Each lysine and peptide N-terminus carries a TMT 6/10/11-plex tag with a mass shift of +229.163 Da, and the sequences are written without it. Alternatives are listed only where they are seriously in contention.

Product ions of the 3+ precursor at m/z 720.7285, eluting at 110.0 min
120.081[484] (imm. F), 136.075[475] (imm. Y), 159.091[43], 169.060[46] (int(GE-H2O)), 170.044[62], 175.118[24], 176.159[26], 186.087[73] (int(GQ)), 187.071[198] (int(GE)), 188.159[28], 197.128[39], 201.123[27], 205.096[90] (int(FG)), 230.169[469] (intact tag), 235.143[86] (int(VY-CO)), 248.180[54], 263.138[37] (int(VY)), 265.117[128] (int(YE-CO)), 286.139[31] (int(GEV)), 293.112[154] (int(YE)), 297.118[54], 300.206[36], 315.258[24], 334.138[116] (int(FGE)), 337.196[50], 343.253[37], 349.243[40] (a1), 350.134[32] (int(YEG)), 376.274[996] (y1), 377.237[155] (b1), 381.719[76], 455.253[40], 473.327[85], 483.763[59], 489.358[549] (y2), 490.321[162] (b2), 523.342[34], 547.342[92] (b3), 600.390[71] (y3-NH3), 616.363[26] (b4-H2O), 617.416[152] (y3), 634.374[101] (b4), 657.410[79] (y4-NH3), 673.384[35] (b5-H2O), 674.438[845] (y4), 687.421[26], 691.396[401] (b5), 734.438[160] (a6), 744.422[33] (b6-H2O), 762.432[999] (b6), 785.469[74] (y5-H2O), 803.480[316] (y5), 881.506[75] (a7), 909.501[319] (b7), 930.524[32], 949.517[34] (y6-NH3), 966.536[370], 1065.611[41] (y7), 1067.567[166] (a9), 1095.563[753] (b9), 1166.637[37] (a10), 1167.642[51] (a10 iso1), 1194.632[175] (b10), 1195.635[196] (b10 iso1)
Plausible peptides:
  FLGSGAFGEVYEGQLK - near certain, 99%
Chemical formula: C95[13C]8H156N20[15N]2O28 | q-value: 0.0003 | Organism: Drosophila melanogaster | Observed mass: 2159.164 Da

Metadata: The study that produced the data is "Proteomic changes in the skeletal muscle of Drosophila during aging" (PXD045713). The origin of the sample is Drosophila melanogaster. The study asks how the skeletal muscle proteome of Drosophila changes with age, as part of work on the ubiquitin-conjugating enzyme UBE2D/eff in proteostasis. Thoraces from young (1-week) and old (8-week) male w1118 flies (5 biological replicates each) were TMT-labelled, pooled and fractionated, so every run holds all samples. Sample conditions: run type: fraction series; strain: w1118; material: thorax (skeletal muscle), male; mixed conditions: age 1 week and 8 weeks; fraction: 4. Enzyme used for proteolysis: trypsin. Fragmentation was carried out by HCD, with Orbitrap Fusion as the instrument.